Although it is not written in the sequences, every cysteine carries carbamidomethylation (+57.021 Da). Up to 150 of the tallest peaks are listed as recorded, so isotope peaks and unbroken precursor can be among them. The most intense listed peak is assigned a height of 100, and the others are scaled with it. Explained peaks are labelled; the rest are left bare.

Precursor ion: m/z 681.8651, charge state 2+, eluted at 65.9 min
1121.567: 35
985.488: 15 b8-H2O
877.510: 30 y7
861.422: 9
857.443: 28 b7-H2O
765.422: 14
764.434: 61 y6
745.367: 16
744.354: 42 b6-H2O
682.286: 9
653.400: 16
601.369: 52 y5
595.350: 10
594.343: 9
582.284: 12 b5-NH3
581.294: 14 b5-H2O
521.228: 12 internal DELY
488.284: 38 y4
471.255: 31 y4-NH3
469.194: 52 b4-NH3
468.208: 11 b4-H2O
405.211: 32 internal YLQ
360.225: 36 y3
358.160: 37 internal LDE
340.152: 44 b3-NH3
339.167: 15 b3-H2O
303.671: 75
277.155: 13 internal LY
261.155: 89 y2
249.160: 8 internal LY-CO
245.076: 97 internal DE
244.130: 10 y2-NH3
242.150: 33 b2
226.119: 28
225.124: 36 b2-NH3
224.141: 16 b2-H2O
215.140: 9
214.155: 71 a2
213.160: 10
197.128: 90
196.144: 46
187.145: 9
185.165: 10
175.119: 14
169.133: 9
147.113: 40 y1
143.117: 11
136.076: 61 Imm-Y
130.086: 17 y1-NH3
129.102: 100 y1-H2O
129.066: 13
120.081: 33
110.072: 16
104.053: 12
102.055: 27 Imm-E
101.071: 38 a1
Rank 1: QLDELYLQVNK [0.99]
Modified residues: none; Formula: C61H99N15O20; Calculated monoisotopic mass: 1361.7191 Da; Precursor error: -2.5 ppm; Bond coverage: 8 of 10; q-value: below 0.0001; Protein: Aspartate--tRNA ligase 2 (aspS2, Q8DRV9); Position in protein: 570-580; Neutral mass: 1361.716 Da; Order not fixed by the main ion series: Q1-L2, D3-E4

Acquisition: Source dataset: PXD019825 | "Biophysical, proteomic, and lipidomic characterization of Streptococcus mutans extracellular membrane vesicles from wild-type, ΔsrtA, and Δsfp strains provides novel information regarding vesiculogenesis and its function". The analysed material came from Streptococcus mutans serotype C. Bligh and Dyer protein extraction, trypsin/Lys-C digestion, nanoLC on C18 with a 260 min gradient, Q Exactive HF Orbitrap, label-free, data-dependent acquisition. Conditions of this sample: material: cytoplasmic membrane; medium: Terleckyj defined medium; genotype: wild type. Proteins were proteolysed with trypsin. Acquisition was done on Q Exactive HF.